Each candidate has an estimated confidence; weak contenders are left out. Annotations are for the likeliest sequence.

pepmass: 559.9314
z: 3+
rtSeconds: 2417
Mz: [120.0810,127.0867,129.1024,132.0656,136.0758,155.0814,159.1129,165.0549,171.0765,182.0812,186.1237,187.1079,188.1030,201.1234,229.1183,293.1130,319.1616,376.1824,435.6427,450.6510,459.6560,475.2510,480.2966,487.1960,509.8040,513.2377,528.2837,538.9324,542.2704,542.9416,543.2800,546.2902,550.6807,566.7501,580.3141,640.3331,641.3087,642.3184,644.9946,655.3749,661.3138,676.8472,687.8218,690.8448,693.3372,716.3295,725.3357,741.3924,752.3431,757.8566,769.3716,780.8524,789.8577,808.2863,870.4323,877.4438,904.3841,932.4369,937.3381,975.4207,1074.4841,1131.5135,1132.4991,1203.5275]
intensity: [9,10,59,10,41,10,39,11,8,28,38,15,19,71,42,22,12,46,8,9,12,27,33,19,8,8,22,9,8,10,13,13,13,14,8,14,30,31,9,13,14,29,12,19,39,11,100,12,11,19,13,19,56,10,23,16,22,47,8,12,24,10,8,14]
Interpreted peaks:
mz,ion
319.1616,y3
376.1824,y4
475.2510,y5
546.2902,y6
661.3138,y7
725.3357,y14^2+
789.8577,y15^2+
229.1183,b2
642.3184,b6
741.3924,b7
870.4323,b8
1132.4991,b10
566.7501,b10^2+
1203.5275,b11
687.8218,y13-18^2+
693.3372,y14-64^2+
716.3295,y14-18^2+
757.8566,y15-64^2+
780.8524,y15-18^2+
201.1234,a2
ID: VEGAREVEM(+15.99)DAVGKDG
Reliability: 99%
PTMs: oxidation on M9
Mass error: +2.9 ppm
Backbone bonds with an ion: 10 of 15
Source protein: Carbamoyl-phosphate synthase [ammonia], mitochondrial (CPS1, P31327)
Location: 1170-1185
Protein's organism: Homo sapiens
Measured neutral mass: 1676.772 Da

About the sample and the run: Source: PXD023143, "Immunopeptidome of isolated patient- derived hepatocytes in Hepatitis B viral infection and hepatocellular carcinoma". The sample under study is from Homo sapiens. Conditions of this sample: extract: HLA-I bound peptides (immunoprecipitation). Digestion: none; peptides measured without protease treatment. The mass spectrometer used was Orbitrap Fusion Lumos, with HCD as the fragmentation method.